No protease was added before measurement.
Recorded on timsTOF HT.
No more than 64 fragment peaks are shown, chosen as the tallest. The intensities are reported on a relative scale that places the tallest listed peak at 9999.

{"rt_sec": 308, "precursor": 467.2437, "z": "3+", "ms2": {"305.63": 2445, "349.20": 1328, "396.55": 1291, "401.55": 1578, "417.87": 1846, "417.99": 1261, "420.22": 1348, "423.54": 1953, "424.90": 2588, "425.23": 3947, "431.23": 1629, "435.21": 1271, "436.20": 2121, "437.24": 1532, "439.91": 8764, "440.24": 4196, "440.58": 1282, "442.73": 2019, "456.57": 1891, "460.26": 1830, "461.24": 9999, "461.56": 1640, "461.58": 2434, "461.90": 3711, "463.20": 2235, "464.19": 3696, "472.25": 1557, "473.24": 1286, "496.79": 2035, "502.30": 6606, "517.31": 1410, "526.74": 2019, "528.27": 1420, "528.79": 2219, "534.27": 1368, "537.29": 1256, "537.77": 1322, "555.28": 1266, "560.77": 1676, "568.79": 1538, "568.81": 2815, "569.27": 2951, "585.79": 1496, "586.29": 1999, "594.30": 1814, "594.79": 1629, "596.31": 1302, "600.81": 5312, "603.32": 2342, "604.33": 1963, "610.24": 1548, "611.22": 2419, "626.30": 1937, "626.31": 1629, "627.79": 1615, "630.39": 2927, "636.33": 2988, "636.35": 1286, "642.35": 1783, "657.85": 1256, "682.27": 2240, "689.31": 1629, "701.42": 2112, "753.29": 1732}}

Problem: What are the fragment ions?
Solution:
y5	502.30
y6 +K	630.39
y9^2+ +M(ox)AA	460.26
y10^2+ +H	528.79
y12^2+ +GS	600.81
y13^2+ +A	636.33
y13-CH4SO^2+	604.33
b5-H2O	463.20
b5-NH3	464.19
b6-H2O	610.24
b6-NH3	611.22
b6-H2O^2+	305.63
b7-NH3	682.27
b8-NH3	753.29
b12-H2O^2+	568.79
b12-NH3^2+	569.27
b13-NH3^2+	626.30
prec-H2O^3+	461.24
prec-NH3^3+	461.56

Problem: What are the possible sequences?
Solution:
- QAGSHM(ox)AAKGKANL (prob. 0.99)

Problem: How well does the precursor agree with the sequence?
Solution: m/z calculated: 467.2419. Resulting error: +3.9 ppm.

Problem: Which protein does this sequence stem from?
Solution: Catalase (Cat, P24270), residues 514 to 527.

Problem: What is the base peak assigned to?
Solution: What appears at m/z 461.24 is prec-H2O^3+, namely the whole peptide after loss of water.

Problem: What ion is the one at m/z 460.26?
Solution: The peak at m/z 460.26 comes from y9^2+, that is, the last 9 residues (MAAKGKANL), charge 2+.